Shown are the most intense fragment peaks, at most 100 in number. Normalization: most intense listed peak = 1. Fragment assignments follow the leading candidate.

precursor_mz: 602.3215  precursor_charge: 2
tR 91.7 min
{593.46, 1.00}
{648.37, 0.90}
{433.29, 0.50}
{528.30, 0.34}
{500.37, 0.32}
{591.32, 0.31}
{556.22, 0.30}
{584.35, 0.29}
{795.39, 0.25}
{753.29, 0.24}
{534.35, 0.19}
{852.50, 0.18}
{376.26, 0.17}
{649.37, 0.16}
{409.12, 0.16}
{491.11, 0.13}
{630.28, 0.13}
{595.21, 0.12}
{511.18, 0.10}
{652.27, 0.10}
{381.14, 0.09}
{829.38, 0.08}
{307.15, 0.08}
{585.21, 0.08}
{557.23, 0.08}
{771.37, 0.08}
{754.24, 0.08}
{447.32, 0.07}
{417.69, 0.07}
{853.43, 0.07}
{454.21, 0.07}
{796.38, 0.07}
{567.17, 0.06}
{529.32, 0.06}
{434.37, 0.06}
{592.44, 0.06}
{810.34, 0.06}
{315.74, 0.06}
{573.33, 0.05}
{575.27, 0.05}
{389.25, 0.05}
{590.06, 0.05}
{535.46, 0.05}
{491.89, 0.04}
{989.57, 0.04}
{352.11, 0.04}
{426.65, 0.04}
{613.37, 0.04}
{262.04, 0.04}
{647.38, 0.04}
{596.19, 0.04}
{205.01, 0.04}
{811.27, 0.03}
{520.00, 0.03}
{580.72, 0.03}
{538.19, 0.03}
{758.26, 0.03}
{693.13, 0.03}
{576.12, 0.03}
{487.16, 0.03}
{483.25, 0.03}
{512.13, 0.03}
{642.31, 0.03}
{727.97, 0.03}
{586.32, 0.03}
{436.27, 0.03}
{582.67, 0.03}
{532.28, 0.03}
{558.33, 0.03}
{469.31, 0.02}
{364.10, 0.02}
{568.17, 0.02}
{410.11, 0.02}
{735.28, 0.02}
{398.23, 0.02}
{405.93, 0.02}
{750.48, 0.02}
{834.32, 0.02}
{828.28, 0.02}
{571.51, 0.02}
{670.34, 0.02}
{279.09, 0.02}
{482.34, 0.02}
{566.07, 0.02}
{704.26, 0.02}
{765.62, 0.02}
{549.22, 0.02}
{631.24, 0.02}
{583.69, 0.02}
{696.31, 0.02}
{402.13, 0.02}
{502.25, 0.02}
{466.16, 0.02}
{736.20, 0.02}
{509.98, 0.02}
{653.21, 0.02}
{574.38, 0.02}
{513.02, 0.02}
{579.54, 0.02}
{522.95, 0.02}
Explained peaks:
m/z 376.26: y1+ +K[+229.1629]
m/z 433.29: y2+ +G
m/z 534.35: y3+ +T
m/z 591.32: y4+ +G
m/z 648.37: y5+ +G
m/z 795.39: y6+ +F
m/z 852.50: y7+ +G
m/z 500.37: y8++ +F
m/z 205.01: b2+ +FG
m/z 352.11: b3+ +F
m/z 409.12: b4+ +G
m/z 556.22: b5+ +F
m/z 670.34: b7+ +GG
m/z 771.37: b8+ +T
m/z 828.28: b9+ +G
m/z 573.33: y4-H2O+
m/z 630.28: y5-H2O+
m/z 538.19: b5-H2O+
m/z 595.21: b6-H2O+
m/z 652.27: b7-H2O+
m/z 753.29: b8-H2O+
m/z 810.34: b9-H2O+
m/z 381.14: a4+
m/z 593.46: precursor-H2O++
m/z 410.11: b4+ M+1
m/z 434.37: y2+ M+1
m/z 535.46: y3+ M+1
m/z 557.23: b5+ M+1
m/z 592.44: y4+ M+1
m/z 596.19: b6-H2O+ M+1
m/z 631.24: y5-H2O+ M+1
m/z 649.37: y5+ M+1
m/z 754.24: b8-H2O+ M+1
m/z 796.38: y6+ M+1
m/z 811.27: b9-H2O+ M+1
m/z 853.43: y7+ M+1
Interpretation: FGFGFGGTGK[+229.1629] (confidence 99%)
Mods: a TMT 6/10/11-plex tag on K10; Chemical formula: C55[13C]4H83N12[15N]O14; Calculated mass: 1202.6287 Da; Error: -0.2 ppm; Explained intensity: 68%; Backbone bonds with an ion: 8 of 9; Protein's organism: Homo sapiens; Order not shown by the fragments: F1-G2

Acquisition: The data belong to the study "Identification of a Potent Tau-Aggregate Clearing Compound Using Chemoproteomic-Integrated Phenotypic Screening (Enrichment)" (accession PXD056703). Sample origin: Homo sapiens. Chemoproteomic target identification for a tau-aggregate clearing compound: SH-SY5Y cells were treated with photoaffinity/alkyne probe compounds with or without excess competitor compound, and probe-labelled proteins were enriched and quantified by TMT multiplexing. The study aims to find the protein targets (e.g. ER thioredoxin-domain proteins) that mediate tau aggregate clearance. The sample: strain: SH-SY5Y; material: cell lysate; extract: streptavidin enrichment of probe-labelled proteins. Protease for the digest: trypsin. Instrument = Orbitrap Fusion Lumos; fragmentation = CID. The fragment scans are low resolution (about ±0.5 m/z).